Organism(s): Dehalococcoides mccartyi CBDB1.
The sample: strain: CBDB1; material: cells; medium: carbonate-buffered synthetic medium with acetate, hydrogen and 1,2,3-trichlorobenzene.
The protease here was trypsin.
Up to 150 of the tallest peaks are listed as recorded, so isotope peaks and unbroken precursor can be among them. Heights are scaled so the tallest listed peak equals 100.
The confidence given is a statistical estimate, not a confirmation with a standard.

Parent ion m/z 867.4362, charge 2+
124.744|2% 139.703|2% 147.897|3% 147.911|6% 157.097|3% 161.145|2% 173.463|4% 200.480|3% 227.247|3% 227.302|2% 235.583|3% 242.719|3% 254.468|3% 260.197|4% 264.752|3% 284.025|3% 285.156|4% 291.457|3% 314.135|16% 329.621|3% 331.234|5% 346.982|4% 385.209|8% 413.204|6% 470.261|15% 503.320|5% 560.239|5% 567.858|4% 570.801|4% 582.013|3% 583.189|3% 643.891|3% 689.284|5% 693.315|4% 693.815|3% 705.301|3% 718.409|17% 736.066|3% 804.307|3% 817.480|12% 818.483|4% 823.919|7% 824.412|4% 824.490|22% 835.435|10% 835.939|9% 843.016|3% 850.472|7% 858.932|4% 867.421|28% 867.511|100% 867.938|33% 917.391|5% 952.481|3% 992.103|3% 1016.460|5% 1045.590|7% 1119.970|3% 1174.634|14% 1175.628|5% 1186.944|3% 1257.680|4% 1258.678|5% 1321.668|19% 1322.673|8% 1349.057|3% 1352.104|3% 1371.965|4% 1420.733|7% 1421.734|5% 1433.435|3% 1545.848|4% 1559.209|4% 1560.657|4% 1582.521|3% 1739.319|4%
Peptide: SPEVM[+15.9949]EDIVSQTAAIK (0.99)
Monoisotopic mass: 1732.8553 Da
Mass error: +1.5 ppm
Explained intensity: 35%
Bond coverage: 11 of 15
Observed mass: 1732.858 Da
Stretches of unproven order: P2-E3, S10-Q11, T12-A13, I15-K16
Fragment ions: 1321.668 y12; 718.409 y7; 314.135 b3; 1174.634 y11; 817.480 y8; 835.435 prec-CH4SO++; 835.939 prec-CH4SO++ isotope; 1322.673 y12 isotope; 385.209 a4; 823.919 y15++; 1045.590 y10; 1420.733 y13; 413.204 b4; 560.239 b5; 689.284 b6; 1175.628 y11 isotope; 1016.460 b9; 331.234 y3; 503.320 y5; 917.391 b8; 1421.734 y13 isotope; 818.483 y8 isotope; 260.197 y2; 804.307 b7; 157.097 a2